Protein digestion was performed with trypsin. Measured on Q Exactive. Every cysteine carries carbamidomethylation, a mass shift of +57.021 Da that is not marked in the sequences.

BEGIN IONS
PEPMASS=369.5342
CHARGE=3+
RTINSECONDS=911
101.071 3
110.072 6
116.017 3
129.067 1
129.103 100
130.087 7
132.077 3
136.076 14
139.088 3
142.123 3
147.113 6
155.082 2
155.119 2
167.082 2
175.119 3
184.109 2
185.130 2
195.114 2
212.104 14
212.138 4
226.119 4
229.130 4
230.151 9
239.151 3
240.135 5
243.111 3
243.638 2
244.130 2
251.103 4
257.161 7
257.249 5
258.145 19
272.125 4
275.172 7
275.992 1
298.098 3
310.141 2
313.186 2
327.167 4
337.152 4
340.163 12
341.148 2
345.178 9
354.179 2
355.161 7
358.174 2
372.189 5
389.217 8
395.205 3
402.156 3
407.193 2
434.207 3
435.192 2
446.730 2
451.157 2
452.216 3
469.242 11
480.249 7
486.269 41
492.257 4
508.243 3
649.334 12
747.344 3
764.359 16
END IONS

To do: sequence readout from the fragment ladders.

Taking the precursor at m/z 369.5342 with its charge of 3+, we get a neutral mass of 1105.581 Da.

y ladder, read from the C-terminal end, beginning with water plus a proton (19.018):
y1 147.113: +128.095 = K
y2 275.172: +128.059 = Q
y3 389.217: +114.045 = N
y4 486.269: +97.052 = P
y5 649.334: +163.065 = Y
y6 764.359: +115.025 = D
Step from the final y ion to the whole peptide (MH+): 342.23 = an open gap

Sequence with mass gaps: <342.23>DYPNQK.

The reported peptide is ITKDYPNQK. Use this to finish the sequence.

Gap 342.23 -> ITK (342.227)
Its calculated mass is 1105.577 Da, and the precursor gives 1105.581.

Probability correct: 0.99
Labelled peaks: 101.071 -> imm. Q | 129.103 -> y1-H2O | 130.087 -> y1-NH3 | 136.076 -> imm. Y | 147.113 -> y1 | 195.114 -> y3++ | 243.638 -> y4++ | 257.161 -> y2-H2O | 258.145 -> y2-NH3 | 275.172 -> y2 | 327.167 -> internal-TKD-H2O | 340.163 -> internal-PNQ | 345.178 -> internal-TKD | 372.189 -> y3-NH3 | 389.217 -> y3 | 407.193 -> internal-KDY | 446.730 -> y7++ | 469.242 -> y4-NH3 | 486.269 -> y4 | 508.243 -> internal-TKDY | 649.334 -> y5 | 764.359 -> y6